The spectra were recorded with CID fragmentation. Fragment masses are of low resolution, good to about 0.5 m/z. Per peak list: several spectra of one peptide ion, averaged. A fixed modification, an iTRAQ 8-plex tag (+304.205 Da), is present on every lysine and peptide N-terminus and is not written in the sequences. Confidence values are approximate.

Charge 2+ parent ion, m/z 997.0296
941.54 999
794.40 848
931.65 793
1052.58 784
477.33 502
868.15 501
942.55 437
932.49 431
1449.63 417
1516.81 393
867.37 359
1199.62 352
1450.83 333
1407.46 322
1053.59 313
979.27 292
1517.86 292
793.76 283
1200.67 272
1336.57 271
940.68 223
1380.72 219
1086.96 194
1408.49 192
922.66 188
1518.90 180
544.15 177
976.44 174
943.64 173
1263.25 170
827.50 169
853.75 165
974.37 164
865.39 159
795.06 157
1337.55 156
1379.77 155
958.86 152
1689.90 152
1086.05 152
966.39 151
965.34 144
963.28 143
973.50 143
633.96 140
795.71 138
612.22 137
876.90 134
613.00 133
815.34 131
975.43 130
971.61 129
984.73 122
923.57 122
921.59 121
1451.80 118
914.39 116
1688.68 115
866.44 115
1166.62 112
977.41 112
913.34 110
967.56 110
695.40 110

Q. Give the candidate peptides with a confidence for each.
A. GDSMVFPQGLLHFQL
Match confidence: 99%

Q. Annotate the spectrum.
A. [(544.15, "y4"), (827.50, "y7"), (1052.58, "y9"), (1199.62, "y10"), (1516.81, "y13"), (477.33, "b2"), (695.40, "b4"), (794.40, "b5"), (941.54, "b6"), (1166.62, "b8"), (1336.57, "b10"), (1449.63, "b11"), (867.37, "b13(2+)"), (931.65, "b14(2+)"), (913.34, "a6"), (942.55, "b6 13C"), (1053.59, "y9 13C"), (1200.67, "y10 13C"), (1337.55, "b10 13C"), (1450.83, "b11 13C"), (1517.86, "y13 13C")]